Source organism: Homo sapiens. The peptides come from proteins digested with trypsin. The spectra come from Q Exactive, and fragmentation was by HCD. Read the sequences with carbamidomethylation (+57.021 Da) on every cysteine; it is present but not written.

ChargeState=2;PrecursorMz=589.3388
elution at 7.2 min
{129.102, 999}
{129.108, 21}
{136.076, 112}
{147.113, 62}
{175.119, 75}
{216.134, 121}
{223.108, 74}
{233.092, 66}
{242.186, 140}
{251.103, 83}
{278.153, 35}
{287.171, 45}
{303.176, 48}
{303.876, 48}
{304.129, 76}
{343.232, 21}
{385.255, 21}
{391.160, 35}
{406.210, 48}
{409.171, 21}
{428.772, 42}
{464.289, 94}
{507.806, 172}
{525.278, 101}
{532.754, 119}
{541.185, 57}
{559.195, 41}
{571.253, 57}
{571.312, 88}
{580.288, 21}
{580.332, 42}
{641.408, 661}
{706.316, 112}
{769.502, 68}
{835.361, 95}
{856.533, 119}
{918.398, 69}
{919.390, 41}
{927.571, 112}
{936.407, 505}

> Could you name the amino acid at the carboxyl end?
Arginine, written R.

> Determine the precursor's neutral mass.
Neutral mass = 2 × (m/z − 1.00728) = 1176.663 Da.

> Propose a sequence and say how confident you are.
  YSASKPLKGAR (confidence 0.99)

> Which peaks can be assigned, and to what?
641.41: y(6) | 507.81: y(10) 2+ | 242.19: int(LK) | 216.13: int(SK) | 856.53: y(8) | 927.57: y(9) | 136.08: imm(Y) | 464.29: y(9) 2+ | 251.10: b(2) | 304.13: b(3)-H2O | 175.12: y(1) | 223.11: a(2) | 769.50: y(7) | 233.09: b(2)-H2O | 303.18: y(3) | 287.17: int(ASK) | 428.77: y(8) 2+ | 580.33: parent-H2O 2+ | 391.16: b(4)-H2O | 385.26: y(7) 2+ | 409.17: b(4)

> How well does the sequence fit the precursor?
theoretical_mz=589.3380; error=+1.3 ppm.